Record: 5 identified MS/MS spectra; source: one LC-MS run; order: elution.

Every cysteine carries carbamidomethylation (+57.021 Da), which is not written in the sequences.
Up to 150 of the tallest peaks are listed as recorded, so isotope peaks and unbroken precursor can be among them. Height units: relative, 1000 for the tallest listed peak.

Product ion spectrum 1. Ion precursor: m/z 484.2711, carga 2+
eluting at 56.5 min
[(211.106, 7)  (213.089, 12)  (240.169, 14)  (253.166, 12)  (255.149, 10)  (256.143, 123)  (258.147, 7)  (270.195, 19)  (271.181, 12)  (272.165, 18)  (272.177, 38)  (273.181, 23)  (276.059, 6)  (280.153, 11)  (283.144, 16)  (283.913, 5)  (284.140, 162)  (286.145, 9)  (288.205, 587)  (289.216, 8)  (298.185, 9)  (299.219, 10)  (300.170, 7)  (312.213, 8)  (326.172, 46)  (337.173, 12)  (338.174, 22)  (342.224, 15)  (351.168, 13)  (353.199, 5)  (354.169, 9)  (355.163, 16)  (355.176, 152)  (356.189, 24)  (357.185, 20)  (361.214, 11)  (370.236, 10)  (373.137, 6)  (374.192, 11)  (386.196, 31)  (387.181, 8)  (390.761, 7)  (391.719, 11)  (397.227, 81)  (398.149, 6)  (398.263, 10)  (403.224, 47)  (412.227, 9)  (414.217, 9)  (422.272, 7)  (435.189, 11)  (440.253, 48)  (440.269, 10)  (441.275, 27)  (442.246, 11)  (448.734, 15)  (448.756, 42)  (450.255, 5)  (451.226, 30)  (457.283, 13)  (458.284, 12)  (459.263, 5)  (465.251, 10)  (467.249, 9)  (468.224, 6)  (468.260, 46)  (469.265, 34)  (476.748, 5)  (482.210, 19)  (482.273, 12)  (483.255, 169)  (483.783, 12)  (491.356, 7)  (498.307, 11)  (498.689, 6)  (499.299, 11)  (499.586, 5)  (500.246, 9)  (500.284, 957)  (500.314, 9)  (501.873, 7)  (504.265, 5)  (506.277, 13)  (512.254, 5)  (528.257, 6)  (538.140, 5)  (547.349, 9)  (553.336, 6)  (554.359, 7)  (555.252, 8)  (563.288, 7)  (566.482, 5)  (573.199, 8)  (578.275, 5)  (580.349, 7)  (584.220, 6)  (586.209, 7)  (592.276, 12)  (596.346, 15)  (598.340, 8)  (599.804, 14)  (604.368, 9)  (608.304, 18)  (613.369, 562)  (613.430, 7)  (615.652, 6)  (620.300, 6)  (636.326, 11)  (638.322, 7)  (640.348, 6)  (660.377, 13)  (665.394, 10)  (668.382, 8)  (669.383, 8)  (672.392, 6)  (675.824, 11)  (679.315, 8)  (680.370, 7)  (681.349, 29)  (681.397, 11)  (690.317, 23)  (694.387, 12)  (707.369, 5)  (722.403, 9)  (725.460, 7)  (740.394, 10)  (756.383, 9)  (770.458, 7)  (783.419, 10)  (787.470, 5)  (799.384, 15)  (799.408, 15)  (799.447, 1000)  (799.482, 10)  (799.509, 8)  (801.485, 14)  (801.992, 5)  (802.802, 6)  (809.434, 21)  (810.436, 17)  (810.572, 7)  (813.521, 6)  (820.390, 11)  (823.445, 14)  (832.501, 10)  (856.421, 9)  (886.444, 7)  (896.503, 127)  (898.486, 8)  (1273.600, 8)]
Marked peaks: internal PD (213.089), internal PW-CO (256.143), y2-H2O (270.195), y2-NH3 (271.181), internal WI-CO (272.177), internal PW (284.140), y2 (288.205), y5-H2O^2+ (298.185), internal WI (300.170), internal IPD (326.172), b3-H2O (337.173), b3 (355.176), y6-NH3^2+ (391.719), internal PWI (397.227), y3 (403.224), a4 (440.269), y7^2+ (448.756), b4-H2O (450.255), b4 (468.260), y4-H2O (482.273), y4 (500.284), internal WIPD (512.254), y5-NH3 (596.346), y5 (613.369), y6 (799.447), y7 (896.503)
Possible peptides:
1. APWIPDIR, probability 0.99

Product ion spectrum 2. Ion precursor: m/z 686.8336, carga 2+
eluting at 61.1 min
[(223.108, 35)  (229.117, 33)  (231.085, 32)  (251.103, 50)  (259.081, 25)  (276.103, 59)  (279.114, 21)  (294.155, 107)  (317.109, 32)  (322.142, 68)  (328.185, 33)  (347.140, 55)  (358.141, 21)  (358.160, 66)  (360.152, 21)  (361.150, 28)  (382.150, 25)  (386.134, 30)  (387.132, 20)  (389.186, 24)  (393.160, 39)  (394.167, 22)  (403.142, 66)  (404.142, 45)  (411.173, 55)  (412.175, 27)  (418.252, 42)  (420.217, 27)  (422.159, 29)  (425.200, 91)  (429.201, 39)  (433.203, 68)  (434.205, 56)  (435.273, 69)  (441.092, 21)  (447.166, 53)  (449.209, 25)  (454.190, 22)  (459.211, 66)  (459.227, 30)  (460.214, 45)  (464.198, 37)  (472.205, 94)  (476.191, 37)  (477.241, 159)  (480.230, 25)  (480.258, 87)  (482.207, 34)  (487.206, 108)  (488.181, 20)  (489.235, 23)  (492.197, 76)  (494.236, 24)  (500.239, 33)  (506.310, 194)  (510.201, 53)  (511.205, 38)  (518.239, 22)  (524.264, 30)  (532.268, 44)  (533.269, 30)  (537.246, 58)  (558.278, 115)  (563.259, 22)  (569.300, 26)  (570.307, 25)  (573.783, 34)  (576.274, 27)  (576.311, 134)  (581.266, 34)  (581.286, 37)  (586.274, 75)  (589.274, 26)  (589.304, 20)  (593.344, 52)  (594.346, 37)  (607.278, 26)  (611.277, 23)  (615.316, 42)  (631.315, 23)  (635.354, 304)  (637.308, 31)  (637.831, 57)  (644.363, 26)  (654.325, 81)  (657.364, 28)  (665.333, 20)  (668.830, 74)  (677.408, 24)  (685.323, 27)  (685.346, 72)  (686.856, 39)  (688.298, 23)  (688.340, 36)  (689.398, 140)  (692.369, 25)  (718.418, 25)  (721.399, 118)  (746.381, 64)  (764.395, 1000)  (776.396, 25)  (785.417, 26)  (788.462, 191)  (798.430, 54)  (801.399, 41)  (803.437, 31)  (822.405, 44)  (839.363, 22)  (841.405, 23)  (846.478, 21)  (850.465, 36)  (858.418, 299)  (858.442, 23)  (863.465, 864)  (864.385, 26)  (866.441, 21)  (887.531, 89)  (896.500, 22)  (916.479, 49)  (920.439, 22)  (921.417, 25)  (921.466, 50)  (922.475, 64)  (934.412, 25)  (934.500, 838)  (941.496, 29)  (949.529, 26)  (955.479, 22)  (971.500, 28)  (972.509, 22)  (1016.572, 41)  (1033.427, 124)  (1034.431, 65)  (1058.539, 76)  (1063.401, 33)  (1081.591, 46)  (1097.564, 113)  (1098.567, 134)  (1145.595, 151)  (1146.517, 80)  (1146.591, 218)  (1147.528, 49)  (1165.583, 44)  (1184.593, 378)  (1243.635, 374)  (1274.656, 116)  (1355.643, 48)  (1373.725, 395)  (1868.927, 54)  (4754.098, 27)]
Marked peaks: internal SY-CO (223.108), internal SY (251.103), b3 (276.103), internal SYA (322.142), internal AVEE (429.201), y3 (435.273), a5 (482.207), b5-H2O (492.197), y4 (506.310), b5 (510.201), b5 isotope (511.205), y5 (635.354), y6-H2O (746.381), y6 (764.395), y7 (863.465), y8-H2O (916.479), y8 (934.500), y9 (1097.564), y10 (1184.593)
Possible peptides:
1. GMSYAVEEAFIR, probability 0.99
Further peaks fit a co-eluting peptide: DIEEVVLVGGSTR [z=2] - b2 (229.117), b3 (358.160), y5 (477.241), b4 (487.206), y6 (576.311), b5 (586.274), b6 (685.346), y7 (689.398), y8 (788.462), b7 (798.430), y9 (887.531), y10 (1016.572), b11 (1098.567)

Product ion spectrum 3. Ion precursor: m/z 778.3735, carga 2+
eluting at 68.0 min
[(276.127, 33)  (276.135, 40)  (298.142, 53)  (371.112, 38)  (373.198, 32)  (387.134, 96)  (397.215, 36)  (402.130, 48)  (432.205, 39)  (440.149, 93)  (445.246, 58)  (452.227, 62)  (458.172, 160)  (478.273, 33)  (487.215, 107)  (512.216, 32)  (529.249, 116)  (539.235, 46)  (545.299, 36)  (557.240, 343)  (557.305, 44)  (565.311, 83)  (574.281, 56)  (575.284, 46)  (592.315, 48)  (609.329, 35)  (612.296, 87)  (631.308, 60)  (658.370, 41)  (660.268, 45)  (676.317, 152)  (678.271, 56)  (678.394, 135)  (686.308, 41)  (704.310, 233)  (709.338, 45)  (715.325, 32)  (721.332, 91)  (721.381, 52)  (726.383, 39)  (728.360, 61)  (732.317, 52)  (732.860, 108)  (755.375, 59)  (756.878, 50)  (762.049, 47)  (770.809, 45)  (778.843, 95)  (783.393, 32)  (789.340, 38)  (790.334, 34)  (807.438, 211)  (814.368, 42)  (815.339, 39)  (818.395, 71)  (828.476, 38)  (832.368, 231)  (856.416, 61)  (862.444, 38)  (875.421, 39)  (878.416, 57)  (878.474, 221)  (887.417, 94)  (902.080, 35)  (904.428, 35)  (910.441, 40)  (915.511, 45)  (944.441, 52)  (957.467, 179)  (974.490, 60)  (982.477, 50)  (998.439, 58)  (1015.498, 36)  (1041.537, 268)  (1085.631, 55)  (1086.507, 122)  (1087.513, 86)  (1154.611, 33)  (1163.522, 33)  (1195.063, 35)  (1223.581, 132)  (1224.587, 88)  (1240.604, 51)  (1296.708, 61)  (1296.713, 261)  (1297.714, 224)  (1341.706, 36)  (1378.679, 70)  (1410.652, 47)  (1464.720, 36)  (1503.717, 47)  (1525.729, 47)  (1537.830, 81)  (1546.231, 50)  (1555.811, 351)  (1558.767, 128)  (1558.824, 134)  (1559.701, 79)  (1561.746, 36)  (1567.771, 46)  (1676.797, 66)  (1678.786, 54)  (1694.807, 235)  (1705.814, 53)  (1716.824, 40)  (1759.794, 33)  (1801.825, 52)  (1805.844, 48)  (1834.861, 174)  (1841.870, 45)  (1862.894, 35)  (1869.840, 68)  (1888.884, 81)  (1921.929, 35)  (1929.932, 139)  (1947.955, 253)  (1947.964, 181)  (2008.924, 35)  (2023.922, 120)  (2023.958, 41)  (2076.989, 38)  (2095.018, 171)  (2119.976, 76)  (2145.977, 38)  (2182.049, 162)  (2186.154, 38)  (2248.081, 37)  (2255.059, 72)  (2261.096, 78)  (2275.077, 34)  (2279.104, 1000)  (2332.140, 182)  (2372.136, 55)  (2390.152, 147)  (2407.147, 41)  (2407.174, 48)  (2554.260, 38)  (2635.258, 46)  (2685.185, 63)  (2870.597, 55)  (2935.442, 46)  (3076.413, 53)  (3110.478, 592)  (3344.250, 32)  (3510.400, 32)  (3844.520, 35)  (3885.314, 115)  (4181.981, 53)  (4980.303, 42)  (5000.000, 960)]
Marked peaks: b5 (402.130), y3 (452.227), y4 (565.311), b7-H2O (660.268), b7 (678.271), y5 (678.394), y6 (807.438), y7 (878.474), y8 (1041.537), b11-H2O (1086.507), b11-H2O isotope (1087.513), y9 (1154.611)
Possible peptides:
1. GDDGGLYAELIYNR, probability 0.90

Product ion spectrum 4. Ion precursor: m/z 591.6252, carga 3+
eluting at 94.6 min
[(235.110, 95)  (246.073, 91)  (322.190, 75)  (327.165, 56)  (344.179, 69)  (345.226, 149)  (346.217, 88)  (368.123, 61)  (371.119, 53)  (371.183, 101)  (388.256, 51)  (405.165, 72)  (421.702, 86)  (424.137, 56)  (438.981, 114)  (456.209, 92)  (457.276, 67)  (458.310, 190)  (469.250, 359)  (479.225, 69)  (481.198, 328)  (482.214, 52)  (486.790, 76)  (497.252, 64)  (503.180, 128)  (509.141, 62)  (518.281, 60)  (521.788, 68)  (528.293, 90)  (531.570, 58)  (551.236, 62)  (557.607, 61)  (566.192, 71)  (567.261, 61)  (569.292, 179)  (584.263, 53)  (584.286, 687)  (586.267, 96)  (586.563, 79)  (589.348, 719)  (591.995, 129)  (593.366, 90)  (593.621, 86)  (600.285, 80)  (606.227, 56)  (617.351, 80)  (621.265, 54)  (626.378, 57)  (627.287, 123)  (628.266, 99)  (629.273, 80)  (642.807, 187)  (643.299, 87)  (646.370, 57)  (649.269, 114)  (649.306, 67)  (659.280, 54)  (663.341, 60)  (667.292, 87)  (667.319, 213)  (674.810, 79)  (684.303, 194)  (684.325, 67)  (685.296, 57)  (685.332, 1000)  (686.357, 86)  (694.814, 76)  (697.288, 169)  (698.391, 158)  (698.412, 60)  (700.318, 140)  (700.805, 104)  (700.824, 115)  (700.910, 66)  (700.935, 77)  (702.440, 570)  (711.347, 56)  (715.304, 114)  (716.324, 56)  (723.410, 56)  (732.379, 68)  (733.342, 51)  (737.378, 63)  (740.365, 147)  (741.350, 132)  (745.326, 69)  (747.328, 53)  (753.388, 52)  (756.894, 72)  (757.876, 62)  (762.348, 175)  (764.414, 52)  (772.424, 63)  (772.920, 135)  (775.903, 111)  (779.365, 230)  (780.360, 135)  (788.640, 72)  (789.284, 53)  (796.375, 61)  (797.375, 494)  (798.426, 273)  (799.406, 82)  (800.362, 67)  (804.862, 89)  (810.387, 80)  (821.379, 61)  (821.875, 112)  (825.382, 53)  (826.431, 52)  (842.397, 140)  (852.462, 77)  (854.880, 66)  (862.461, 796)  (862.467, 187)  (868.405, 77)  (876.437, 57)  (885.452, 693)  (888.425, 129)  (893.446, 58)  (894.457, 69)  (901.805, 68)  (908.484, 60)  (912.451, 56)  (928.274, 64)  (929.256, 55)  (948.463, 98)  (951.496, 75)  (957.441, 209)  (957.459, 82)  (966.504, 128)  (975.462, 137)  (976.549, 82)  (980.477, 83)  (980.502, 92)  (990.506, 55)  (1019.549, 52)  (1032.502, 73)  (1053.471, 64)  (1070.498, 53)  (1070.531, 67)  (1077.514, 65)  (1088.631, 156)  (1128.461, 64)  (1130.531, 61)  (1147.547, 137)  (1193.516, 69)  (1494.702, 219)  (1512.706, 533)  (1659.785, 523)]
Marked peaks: y2 (322.190), internal DHD (368.123), b6^2+ (371.183), y3 (469.250), b8-H2O^2+ (479.225), y4-NH3 (567.261), y4 (584.286), y10^2+ (642.807), y5-H2O (667.319), y5 (685.332), y11^2+ (700.318), y11^2+ isotope (700.824), b6 (741.350), y6 (798.426), y13-H2O^2+ (821.379), y13-NH3^2+ (821.875), y7 (885.452), b7 (888.425), b8-H2O (957.441), b8 (975.462), y8 (1032.502), b9-H2O (1070.531), y9-NH3 (1130.531), y9 (1147.547), y12-H2O (1494.702), y12 (1512.706), y13 (1659.785)
Possible peptides:
1. LFLDHDFSLTDFFR, probability 0.99

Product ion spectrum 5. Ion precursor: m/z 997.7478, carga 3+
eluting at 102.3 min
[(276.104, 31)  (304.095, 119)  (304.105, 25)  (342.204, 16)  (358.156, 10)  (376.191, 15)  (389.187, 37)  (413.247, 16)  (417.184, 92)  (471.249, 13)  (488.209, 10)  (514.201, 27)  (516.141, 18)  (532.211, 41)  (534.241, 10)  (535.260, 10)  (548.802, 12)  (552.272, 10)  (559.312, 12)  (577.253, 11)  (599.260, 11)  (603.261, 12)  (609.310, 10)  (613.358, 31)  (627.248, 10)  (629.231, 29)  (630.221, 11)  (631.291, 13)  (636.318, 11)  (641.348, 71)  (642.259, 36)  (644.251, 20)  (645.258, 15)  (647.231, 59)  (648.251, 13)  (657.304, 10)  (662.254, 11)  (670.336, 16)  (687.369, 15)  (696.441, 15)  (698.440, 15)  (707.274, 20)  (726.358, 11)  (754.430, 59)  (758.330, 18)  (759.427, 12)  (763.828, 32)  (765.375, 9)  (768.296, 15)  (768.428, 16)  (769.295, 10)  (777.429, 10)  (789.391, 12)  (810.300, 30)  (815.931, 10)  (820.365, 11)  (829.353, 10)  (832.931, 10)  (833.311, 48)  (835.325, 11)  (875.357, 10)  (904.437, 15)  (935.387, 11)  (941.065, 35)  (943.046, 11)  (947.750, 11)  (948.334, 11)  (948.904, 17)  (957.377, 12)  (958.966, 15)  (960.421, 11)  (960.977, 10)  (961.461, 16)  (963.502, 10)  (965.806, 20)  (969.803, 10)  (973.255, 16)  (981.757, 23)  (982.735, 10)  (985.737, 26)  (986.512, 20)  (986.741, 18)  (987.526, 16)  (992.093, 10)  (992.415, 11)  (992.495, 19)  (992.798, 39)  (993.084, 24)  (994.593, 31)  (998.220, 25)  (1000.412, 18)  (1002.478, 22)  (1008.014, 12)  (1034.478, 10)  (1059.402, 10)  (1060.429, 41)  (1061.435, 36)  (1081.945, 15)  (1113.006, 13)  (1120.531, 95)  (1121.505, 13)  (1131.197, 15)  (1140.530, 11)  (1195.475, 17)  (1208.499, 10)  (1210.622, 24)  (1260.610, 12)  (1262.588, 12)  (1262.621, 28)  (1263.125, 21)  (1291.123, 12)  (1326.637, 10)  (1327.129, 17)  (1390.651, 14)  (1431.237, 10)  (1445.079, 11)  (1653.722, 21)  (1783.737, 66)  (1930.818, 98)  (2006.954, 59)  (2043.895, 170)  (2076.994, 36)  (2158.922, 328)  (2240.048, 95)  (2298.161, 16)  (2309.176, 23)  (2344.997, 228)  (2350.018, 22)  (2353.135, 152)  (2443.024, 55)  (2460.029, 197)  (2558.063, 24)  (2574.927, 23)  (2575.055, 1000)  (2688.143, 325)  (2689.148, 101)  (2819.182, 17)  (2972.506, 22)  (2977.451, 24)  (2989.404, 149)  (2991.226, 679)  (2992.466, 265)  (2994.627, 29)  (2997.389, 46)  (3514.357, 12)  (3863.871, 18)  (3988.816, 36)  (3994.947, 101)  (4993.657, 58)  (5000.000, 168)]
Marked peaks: a3 (276.104), b3 (304.095), a4 (389.187), b4 (417.184), b5-H2O (514.201), b5 (532.211), y4 (535.260), b6-H2O (629.231), b6 (647.231), y11^2+ (707.274), y12^2+ (763.828), y6 (810.300), b7 (833.311), b8 (948.334), y7 (957.377), y9 (1195.475), b10 (1208.499), y14 (1783.737), y15 (1930.818), y16 (2043.895), y17 (2158.922), y18 (2344.997), y19-NH3 (2443.024), y19 (2460.029), y20-NH3 (2558.063), y20 (2575.055), y21 (2688.143), y21 isotope (2689.148), y22 (2819.182), prec (2991.226)
Possible peptides:
1. DGMIDDWDLFEQIMSHTFDCLCDK, probability 0.99
Further peaks fit a co-eluting peptide: VEIEGIIYASSQDVVHLWEVDIYCR [z=3] - b3 (342.204), b6 (641.348), b7 (754.430), y10 (1390.651), y18 (2240.048), y19 (2353.135)

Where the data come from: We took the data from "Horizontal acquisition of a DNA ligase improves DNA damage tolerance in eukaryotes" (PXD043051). organism=Adineta vaga. Experimental condition: material: whole animal soluble protein extract. Enzymatic digestion was performed using trypsin. Measured on timsTOF Pro.